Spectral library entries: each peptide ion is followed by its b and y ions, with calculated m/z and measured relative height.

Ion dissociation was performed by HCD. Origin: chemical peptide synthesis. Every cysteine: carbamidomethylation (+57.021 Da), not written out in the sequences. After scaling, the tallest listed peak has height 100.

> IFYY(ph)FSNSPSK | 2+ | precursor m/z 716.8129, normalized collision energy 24
    [147.113, 2] (y1)
    [261.160, 50] (b2)
    [331.198, 10] (y3)
    [418.230, 7] (y4)
    [424.223, 8] (b3)
    [532.273, 4] (y5)
    [586.737, 89] (y9(2+))
    [619.305, 14] (y6)
    [660.271, 61] (y10(2+))
    [667.253, 11] (b4)
    [766.373, 26] (y7)
    [814.321, 3] (b5)
    [1009.403, 40] (y8)
    [1015.396, 2] (b7)
    [1102.428, 2] (b8)
    [1172.466, 100] (y9)
    [1319.534, 11] (y10)

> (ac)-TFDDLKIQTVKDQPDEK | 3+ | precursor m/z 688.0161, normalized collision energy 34
    [147.113, 97] (y1)
    [276.155, 68] (y2)
    [391.182, 15] (y3)
    [406.161, 9] (b3)
    [430.211, 17] (y7(2+))
    [488.235, 100] (y4)
    [521.188, 32] (b4)
    [594.299, 8] (y10(2+))
    [616.294, 18] (y5)
    [650.841, 27] (y11(2+))
    [714.888, 40] (y12(2+))
    [731.321, 49] (y6)
    [771.430, 32] (y13(2+))
    [828.944, 32] (y14(2+))
    [859.416, 62] (y7)
    [875.451, 16] (b7)
    [886.457, 31] (y15(2+))
    [893.947, 12] (b15(2+))
    [958.484, 20] (y8)
    [959.991, 25] (y16(2+))
    [1003.509, 21] (b8)
    [1059.532, 34] (y9)
    [1187.590, 21] (y10)
    [1300.674, 22] (y11)

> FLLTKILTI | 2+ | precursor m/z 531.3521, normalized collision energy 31
    [132.102, 27] (y1)
    [261.160, 100] (b2)
    [374.244, 9] (b3)
    [475.292, 7] (b4)
    [587.413, 25] (y5)
    [603.386, 6] (b5)
    [688.460, 58] (y6)
    [716.471, 20] (b6)
    [801.544, 99] (y7)
    [829.555, 16] (b7)
    [914.628, 9] (y8)
    [930.602, 6] (b8)

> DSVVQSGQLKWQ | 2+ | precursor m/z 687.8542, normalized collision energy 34
    [147.076, 55] (y1)
    [203.066, 36] (b2)
    [302.135, 100] (b3)
    [333.156, 51] (y2)
    [401.203, 34] (b4)
    [461.251, 72] (y3)
    [529.262, 6] (b5)
    [574.335, 30] (y4)
    [616.294, 4] (b6)
    [702.393, 4] (y5)
    [759.415, 23] (y6)
    [801.374, 6] (b8)
    [846.447, 60] (y7)
    [914.458, 4] (b9)
    [974.505, 23] (y8)
    [1042.553, 2] (b10)
    [1073.574, 17] (y9)
    [1228.632, 4] (b11)

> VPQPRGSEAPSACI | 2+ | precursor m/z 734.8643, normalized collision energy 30
    [197.128, 9] (b2)
    [292.133, 100] (y2)
    [325.187, 6] (b3)
    [363.170, 11] (y3)
    [461.741, 10] (b9(2+))
    [510.267, 9] (b10(2+))
    [547.254, 72] (y5)
    [553.783, 16] (b11(2+))
    [589.302, 23] (b12(2+))
    [618.292, 8] (y6)
    [669.317, 29] (b13(2+))
    [685.330, 42] (y13(2+))
    [851.437, 23] (b8)
    [922.474, 89] (b9)
    [1106.559, 24] (b11)
    [1144.542, 29] (y11)
    [1177.596, 77] (b12)
    [1272.600, 10] (y12)

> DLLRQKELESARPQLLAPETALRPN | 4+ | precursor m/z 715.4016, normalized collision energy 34
    [133.061, 4] (y1)
    [229.118, 16] (b2)
    [230.114, 18] (y2)
    [336.195, 2] (y6(2+))
    [342.202, 4] (b3)
    [377.732, 2] (b6(2+))
    [386.215, 11] (y3)
    [442.253, 24] (b7(2+))
    [449.243, 100] (y8(2+))
    [484.762, 5] (y9(2+))
    [498.303, 8] (b4)
    [498.795, 10] (b8(2+))
    [499.299, 35] (y4)
    [541.304, 1] (y10(2+))
    [549.649, 2] (y15(3+))
    [555.641, 39] (b14(3+))
    [563.317, 5] (b9(2+))
    [570.336, 35] (y5)
    [578.660, 2] (y16(3+))
    [593.336, 49] (b15(3+))
    [606.833, 1] (b10(2+))
    [626.362, 7] (b5)
    [631.030, 21] (b16(3+))
    [654.709, 12] (b17(3+))
    [671.383, 79] (y6)
    [720.402, 7] (b12(2+))
    [754.457, 10] (b6)
    [768.928, 1] (b13(2+))
    [800.426, 34] (y7)
    [823.970, 4] (y15(2+))
    [832.958, 30] (b14(2+))
    [839.801, 1] (y22(3+))
    [867.487, 17] (y16(2+))
    [877.496, 8] (y23(3+))
    [883.500, 5] (b7)
    [889.500, 50] (b15(2+))
    [897.479, 69] (y8)
    [946.042, 39] (b16(2+))
    [981.560, 73] (b17(2+))
    [988.550, 9] (y18(2+))
    [1053.071, 3] (y19(2+))
    [1081.600, 2] (y10)
    [1094.608, 4] (b19(2+))
    [1125.626, 1] (b9)

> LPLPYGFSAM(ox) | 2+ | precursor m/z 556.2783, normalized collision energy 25
    [166.053, 100] (y1)
    [211.144, 11] (b2)
    [237.090, 26] (y2)
    [324.122, 18] (y3)
    [324.228, 11] (b3)
    [421.281, 1] (b4)
    [471.191, 2] (y4)
    [528.212, 4] (y5)
    [584.344, 6] (b5)
    [641.366, 4] (b6)
    [691.276, 2] (y6)
    [788.328, 9] (y7)
    [788.434, 15] (b7)
    [875.466, 16] (b8)
    [946.503, 42] (b9)

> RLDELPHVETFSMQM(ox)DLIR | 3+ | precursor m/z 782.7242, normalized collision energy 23
    [431.233, 100] (b7(2+))
    [480.767, 100] (b8(2+))
    [545.288, 100] (b9(2+))
    [595.812, 50] (b10(2+))

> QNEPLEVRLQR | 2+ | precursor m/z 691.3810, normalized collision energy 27
    [175.119, 35] (y1)
    [243.109, 9] (b2)
    [303.178, 5] (y2)
    [336.219, 11] (y5(2+))
    [372.151, 16] (b3)
    [400.741, 3] (y6(2+))
    [416.262, 7] (y3)
    [505.809, 100] (y8(2+))
    [570.330, 13] (y9(2+))
    [627.352, 7] (y10(2+))
    [671.431, 22] (y5)
    [711.331, 10] (b6)
    [1010.611, 9] (y8)
    [1207.643, 21] (b10)